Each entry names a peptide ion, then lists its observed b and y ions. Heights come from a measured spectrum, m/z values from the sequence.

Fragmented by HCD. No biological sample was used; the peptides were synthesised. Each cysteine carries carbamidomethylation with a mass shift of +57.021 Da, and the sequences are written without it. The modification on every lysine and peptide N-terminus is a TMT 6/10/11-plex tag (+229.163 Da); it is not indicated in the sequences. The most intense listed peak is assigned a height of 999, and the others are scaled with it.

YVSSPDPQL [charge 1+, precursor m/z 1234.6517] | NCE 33
260.16 20 y2
357.21 270 y3
393.23 350 b1
472.24 20 y4
492.30 370 b2
569.29 100 y5
579.33 320 b3
656.33 30 y6
666.37 430 b4
842.43 20 y8
878.45 999 b6
1103.56 60 b8

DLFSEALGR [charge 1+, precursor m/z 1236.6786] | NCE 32
175.12 40 y1
232.14 10 y2
345.20 40 b1
416.26 130 y4
458.28 60 b2
545.30 20 y5
605.35 100 b3
632.34 20 y6
692.38 60 b4
779.40 30 y7
821.42 190 b5
892.49 999 y8
1005.55 170 b7
1062.57 130 b8

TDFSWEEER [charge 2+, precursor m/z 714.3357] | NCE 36
175.12 809 y1
304.16 999 y2
331.22 190 b1
433.20 300 y3
446.24 809 b2
562.25 60 y4
593.31 220 b3
680.35 629 b4
748.33 110 y5
835.36 160 y6
866.42 390 b5
982.43 829 y7
995.47 619 b6
1097.45 250 y8
1124.51 509 b7
1253.55 240 b8

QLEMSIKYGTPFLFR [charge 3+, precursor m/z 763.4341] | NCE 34
120.08 272 immonium F
175.12 999 y1
322.19 182 y2
358.23 908 b1
471.31 272 b2
600.36 545 b3
644.89 818 b7^2+
679.39 726 y5
726.42 363 b8^2+
735.94 182 y10^2+
754.93 454 b9^2+
779.45 272 y11^2+
780.44 182 y6
805.45 999 b10^2+
818.43 182 b5
837.46 363 y7
844.97 454 y12^2+
909.49 182 y13^2+
927.52 545 b12^2+
931.51 91 b6
966.04 454 y14^2+
984.06 272 b13^2+
1000.53 272 y8
1057.59 363 b14^2+

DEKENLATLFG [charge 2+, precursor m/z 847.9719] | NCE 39
223.11 150 y2
345.20 140 b1
474.24 80 b2
537.80 939 b5^2+
594.34 789 b6^2+
629.86 999 b7^2+
680.38 559 b8^2+
736.92 90 b9^2+
810.46 20 b10^2+
831.50 30 b3
960.54 30 b4
1074.58 100 b5
1187.67 60 b6
1258.70 50 b7
1359.75 20 b8

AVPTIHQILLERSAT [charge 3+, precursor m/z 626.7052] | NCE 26
120.07 40 y1
301.21 10 b1
400.28 60 b2
424.76 470 b6^2+
434.24 50 y4
488.79 999 b7^2+
515.80 30 y9^2+
545.33 629 b8^2+
584.33 380 y10^2+
598.38 90 b4
601.88 310 b9^2+
640.87 20 y11^2+
658.42 110 b10^2+
676.36 240 y6
711.46 370 b5
722.94 70 b11^2+
789.45 390 y7
848.52 70 b6
880.03 60 b14^2+
902.53 340 y8
1030.59 230 y9
1167.65 20 y10

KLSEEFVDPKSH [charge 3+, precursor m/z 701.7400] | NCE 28
156.08 143 y1
243.11 29 y2
349.21 342 y4^2+
350.76 29 b2^2+
394.28 29 b3^2+
406.73 57 y5^2+
458.80 86 b4^2+
523.32 228 b5^2+
529.80 29 y7^2+
596.85 228 b6^2+
646.39 171 b7^2+
697.42 628 y4
703.90 999 b8^2+
812.45 114 y5
911.51 29 y6
1406.79 86 b8

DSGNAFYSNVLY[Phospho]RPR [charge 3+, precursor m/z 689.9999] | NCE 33
175.12 60 y1
214.64 20 y3^2+
272.17 100 y2
336.15 40 y4^2+
345.20 40 b1
392.70 170 y5^2+
428.27 40 y3
432.23 20 b2
442.23 120 y6^2+
489.25 30 b3
499.25 160 y7^2+
542.77 250 y8^2+
603.29 300 b4
624.30 170 y9^2+
671.30 579 y4
674.33 999 b5
697.83 50 y10^2+
733.35 20 y11^2+
784.39 699 y5
818.89 10 y13^2+
821.40 799 b6
862.40 50 y14^2+
883.45 150 y6
898.91 30 b13^2+
947.44 40 b14^2+
984.46 130 b7
997.50 130 y7
1071.49 80 b8
1084.53 190 y8
1185.54 120 b9
1247.59 70 y9
1284.61 30 b10

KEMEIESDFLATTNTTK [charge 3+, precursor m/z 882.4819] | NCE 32
294.22 10 b1^2+
358.74 60 b2^2+
376.28 190 y1
424.26 40 b3^2+
477.32 150 y2
488.78 210 b4^2+
545.32 90 b5^2+
578.37 130 y3
587.43 30 b1
609.84 180 b6^2+
653.36 60 b7^2+
692.41 130 y4
710.87 999 b8^2+
716.47 40 b2
784.41 240 b9^2+
793.46 120 y5
840.95 80 b10^2+
847.51 20 b3
876.47 60 b11^2+
894.51 130 y6
965.55 140 y7
976.55 80 b4
1078.63 30 y8
1089.64 40 b5
1218.68 40 b6
1225.70 20 y9
1305.71 10 b7
1420.74 120 b8
1427.76 10 y11
1567.81 20 b9
1680.89 20 b10

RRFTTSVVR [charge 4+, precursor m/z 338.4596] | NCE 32
175.12 739 y1
181.46 80 b2^3+
187.13 10 y3^2+
193.64 20 b1^2+
264.17 20 b4^3+
271.69 30 b2^2+
274.19 999 y2
297.85 20 b5^3+
326.86 50 b6^3+
345.22 30 b3^2+
359.88 10 b7^3+
373.26 430 y3
386.27 20 b1
395.75 30 b4^2+
446.27 90 b5^2+
460.29 450 y4
489.79 70 b6^2+
539.32 30 b7^2+
561.34 130 y5
662.38 60 y6
809.45 30 y7

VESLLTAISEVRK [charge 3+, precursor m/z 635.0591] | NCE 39
266.69 40 y2^2+
316.23 999 y3^2+
329.24 519 b1
376.28 859 y1
380.75 60 y4^2+
424.26 80 y5^2+
458.28 380 b2
480.81 100 y6^2+
545.31 400 b3
566.85 180 y8^2+
623.39 260 y9^2+
631.45 140 y3
658.40 819 b4
679.93 120 y10^2+
723.45 440 y11^2+
760.49 60 y4
764.45 100 b12^2+
771.48 380 b5
787.97 839 y12^2+
847.52 220 y5
872.53 340 b6
943.57 320 b7
960.60 120 y6
1031.64 140 y7
1056.65 80 b8
1132.69 240 y8
1245.77 100 y9